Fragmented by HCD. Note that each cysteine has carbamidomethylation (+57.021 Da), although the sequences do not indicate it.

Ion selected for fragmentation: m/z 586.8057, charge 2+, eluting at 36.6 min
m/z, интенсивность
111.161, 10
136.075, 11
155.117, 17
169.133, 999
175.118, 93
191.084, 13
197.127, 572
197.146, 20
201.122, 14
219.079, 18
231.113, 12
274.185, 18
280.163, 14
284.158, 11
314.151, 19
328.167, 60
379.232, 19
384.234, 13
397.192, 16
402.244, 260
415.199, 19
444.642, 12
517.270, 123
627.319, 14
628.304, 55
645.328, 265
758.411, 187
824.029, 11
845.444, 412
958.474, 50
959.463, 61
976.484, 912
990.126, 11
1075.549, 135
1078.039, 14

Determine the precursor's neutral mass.
The expression (m/z − 1.00728) × 2 evaluates to 1171.597 Da.

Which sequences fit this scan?
PVMSLQDQVR
ID confidence: 99%

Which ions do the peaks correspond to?
ion	m/z
a2	169.13
y1	175.12
internal MS-CO	191.08
b2	197.13
internal SL	201.12
internal MS	219.08
internal VM	231.11
y2	274.19
b3	328.17
y3-H2O	384.23
b4-H2O	397.19
y3	402.24
b4	415.20
y4	517.27
y5-H2O	627.32
y5-NH3	628.30
y5	645.33
y6	758.41
y7	845.44
y8-H2O	958.47
y8-NH3	959.46
y8	976.48
y9	1075.55

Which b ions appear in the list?
b2, b3 and b4.

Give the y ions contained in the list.
y1, y2, y3, y4, y5, y6, y7, y8 and y9.

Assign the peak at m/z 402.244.
mz=402.244; ion=y3; description=the last 3 residues (QVR), charge 1+